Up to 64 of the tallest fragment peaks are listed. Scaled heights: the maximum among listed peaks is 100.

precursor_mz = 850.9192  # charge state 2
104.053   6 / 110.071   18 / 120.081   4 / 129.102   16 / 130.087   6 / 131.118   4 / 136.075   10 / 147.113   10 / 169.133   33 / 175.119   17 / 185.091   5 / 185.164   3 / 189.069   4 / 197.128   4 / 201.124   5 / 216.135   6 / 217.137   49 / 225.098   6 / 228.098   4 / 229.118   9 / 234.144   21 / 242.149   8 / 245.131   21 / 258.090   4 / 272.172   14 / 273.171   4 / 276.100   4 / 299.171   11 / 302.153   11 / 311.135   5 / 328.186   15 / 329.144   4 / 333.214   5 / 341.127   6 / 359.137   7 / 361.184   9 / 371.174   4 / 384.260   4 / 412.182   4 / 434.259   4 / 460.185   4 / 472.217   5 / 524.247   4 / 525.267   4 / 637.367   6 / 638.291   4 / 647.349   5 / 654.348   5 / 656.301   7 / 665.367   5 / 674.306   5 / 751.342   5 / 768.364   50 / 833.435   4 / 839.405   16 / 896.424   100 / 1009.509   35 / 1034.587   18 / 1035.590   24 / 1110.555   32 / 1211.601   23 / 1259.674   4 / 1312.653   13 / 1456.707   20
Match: IMGSTTTIGAPFYGER
Confidence: near certain
Mods: none
Share of listed intensity explained: 58%
Order not shown by the fragments: I1-M2, P11-F12, G14-E15
Peak labels:
104.053   6 <M immonium> / 110.071   18 <n/a> / 120.081   4 <F immonium> / 129.102   16 <n/a> / 130.087   6 <n/a> / 131.118   4 <n/a> / 136.075   10 <Y immonium> / 147.113   10 <n/a> / 169.133   33 <n/a> / 175.119   17 <y(1)> / 185.091   5 <n/a> / 185.164   3 <n/a> / 189.069   4 <internal MG> / 197.128   4 <n/a> / 201.124   5 <n/a> / 216.135   6 <n/a> / 217.137   49 <a(2)> / 225.098   6 <n/a> / 228.098   4 <n/a> / 229.118   9 <n/a> / 234.144   21 <n/a> / 242.149   8 <internal IGA> / 245.131   21 <b(2)> / 258.090   4 <internal MGS-H2O> / 272.172   14 <n/a> / 273.171   4 <n/a> / 276.100   4 <internal MGS> / 299.171   11 <n/a> / 302.153   11 <b(3)> / 311.135   5 <n/a> / 328.186   15 <n/a> / 329.144   4 <n/a> / 333.214   5 <n/a> / 341.127   6 <n/a> / 359.137   7 <n/a> / 361.184   9 <y(3)> / 371.174   4 <b(4)-H2O> / 384.260   4 <n/a> / 412.182   4 <n/a> / 434.259   4 <n/a> / 460.185   4 <n/a> / 472.217   5 <b(5)-H2O> / 524.247   4 <y(4)> / 525.267   4 <n/a> / 637.367   6 <n/a> / 638.291   4 <n/a> / 647.349   5 <n/a> / 654.348   5 <n/a> / 656.301   7 <n/a> / 665.367   5 <n/a> / 674.306   5 <n/a> / 751.342   5 <y(6)-NH3> / 768.364   50 <y(6)> / 833.435   4 <n/a> / 839.405   16 <y(7)> / 896.424   100 <y(8)> / 1009.509   35 <y(9)> / 1034.587   18 <n/a> / 1035.590   24 <n/a> / 1110.555   32 <y(10)> / 1211.601   23 <y(11)> / 1259.674   4 <n/a> / 1312.653   13 <y(12)> / 1456.707   20 <y(14)>

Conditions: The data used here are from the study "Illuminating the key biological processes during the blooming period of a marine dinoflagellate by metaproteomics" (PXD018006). The sample was obtained from Prorocentrum donghaiense. Recorded for this sample: material: cells (field phytoplankton); setting: coastal sea, dinoflagellate bloom area; extract: tryptic peptides, high-pH reversed-phase fraction. The peptides come from proteins digested with trypsin. Which instrument and fragmentation? Q Exactive HF and HCD.